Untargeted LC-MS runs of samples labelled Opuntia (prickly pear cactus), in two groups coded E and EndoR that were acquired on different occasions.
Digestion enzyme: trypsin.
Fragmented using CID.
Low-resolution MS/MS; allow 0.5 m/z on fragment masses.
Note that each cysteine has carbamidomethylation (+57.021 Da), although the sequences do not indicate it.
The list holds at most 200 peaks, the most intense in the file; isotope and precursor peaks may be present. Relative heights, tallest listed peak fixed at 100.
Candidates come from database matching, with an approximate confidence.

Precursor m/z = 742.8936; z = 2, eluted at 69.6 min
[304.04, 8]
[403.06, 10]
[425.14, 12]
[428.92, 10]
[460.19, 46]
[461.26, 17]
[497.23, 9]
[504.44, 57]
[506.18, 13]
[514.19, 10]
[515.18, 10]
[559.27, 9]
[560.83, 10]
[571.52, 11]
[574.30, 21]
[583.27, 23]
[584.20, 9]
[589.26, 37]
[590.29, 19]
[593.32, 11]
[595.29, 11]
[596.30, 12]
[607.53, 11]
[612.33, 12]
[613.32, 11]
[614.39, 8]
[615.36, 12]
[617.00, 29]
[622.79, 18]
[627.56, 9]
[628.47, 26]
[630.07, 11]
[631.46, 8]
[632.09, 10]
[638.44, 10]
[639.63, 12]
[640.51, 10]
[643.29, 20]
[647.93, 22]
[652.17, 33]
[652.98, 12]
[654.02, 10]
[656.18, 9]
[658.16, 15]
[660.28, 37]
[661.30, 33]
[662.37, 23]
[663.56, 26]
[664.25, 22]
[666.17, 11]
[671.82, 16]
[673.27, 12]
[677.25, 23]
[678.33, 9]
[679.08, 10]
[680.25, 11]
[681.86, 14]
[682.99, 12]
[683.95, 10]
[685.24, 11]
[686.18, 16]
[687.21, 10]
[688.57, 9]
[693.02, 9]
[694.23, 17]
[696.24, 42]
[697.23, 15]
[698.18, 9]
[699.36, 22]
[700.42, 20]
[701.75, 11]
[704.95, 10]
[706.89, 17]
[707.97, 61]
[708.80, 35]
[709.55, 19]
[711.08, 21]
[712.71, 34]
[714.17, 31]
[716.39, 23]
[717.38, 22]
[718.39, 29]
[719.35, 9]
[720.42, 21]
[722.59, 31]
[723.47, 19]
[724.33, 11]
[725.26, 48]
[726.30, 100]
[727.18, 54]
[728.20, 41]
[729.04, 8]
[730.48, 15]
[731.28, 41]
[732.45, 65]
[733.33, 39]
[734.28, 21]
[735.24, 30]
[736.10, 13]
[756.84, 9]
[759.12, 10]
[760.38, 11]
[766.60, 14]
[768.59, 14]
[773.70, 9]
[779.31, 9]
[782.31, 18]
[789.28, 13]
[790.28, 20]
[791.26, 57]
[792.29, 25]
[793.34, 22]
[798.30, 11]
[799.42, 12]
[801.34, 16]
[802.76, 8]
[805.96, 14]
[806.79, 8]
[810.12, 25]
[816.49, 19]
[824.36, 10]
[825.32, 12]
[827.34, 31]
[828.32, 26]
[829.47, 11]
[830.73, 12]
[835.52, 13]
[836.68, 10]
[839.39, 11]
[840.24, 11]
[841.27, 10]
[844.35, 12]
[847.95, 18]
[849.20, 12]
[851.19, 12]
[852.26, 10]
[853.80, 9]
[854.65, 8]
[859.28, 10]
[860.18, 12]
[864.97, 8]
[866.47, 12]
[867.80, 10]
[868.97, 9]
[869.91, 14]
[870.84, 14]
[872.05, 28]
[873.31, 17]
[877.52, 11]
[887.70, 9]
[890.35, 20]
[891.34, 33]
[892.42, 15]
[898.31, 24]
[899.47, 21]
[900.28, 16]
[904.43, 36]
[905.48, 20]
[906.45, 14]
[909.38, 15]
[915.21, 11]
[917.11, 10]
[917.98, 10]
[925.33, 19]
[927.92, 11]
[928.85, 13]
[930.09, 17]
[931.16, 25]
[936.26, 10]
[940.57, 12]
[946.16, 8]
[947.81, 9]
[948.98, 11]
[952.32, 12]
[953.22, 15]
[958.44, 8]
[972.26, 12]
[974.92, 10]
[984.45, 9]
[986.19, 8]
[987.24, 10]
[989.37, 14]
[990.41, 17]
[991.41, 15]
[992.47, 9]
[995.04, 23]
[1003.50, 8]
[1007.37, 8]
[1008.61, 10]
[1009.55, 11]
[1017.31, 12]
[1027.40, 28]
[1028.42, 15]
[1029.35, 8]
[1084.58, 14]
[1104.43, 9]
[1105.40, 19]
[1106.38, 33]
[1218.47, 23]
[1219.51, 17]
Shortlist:
#1 APVIDVTQFGYFK (prob. 0.90)
Molecular formula: C72H105N15O19; Precursor mass error: +1.0 ppm; Explained intensity: 4%; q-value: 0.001; Observed mass: 1483.773 Da; Order not shown by the fragments: A1-I4, G10-K13
Peak annotations: 514.19 y4; 595.29 b6; 696.24 b7; 697.23 b7 iso1; 789.28 y6; 824.36 b8; 890.35 y7; 989.37 y8; 1104.43 y9